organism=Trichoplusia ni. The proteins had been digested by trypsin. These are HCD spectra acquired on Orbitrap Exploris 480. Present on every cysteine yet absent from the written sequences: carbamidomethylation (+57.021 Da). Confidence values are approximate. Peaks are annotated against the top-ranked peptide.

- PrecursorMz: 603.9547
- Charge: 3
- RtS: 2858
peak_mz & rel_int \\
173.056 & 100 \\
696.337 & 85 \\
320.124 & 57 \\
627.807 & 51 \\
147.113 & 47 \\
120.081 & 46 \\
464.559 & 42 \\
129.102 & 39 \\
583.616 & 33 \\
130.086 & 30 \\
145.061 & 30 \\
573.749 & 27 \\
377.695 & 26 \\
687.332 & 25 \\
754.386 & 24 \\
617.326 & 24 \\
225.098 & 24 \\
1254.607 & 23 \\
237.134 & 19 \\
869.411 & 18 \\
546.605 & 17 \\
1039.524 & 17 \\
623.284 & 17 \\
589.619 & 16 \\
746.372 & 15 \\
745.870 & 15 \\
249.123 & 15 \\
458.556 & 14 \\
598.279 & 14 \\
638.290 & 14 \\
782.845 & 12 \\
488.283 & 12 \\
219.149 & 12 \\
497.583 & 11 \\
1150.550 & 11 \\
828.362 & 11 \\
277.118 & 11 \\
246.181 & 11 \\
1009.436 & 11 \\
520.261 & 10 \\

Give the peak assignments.
147.113 is y1 +K | 246.181 is y2 +V | 488.283 is y4 +QN | 617.326 is y5 +E | 754.386 is y6 +H | 377.695 is y6^2 | 869.411 is y7 +D | 1039.524 is y9 +GL | 520.261 is y9^2 | 1254.607 is y11 +SQ | 627.807 is y11^2 | 696.337 is y12^2 +H | 464.559 is y12^3 | 745.870 is y13^2 +V | 497.583 is y13^3 | 546.605 is y14^3 +F | 173.056 is b1 +(+43.01)-E | 320.124 is b2 +F | 828.362 is b7 | 782.845 is b13^2 | 129.102 is y1-H2O | 130.086 is y1-NH3 | 1150.550 is y10-NH3 | 687.332 is y12-H2O^2 | 145.061 is a1 | 598.279 is parent-NH3^3 | 225.098 is internal-HS | 237.134 is internal-VH | 120.081 is F immonium | 746.372 is y13^2 iso1

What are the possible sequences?
  (+43.01)-EFVHSQGLDHEQNVK 90%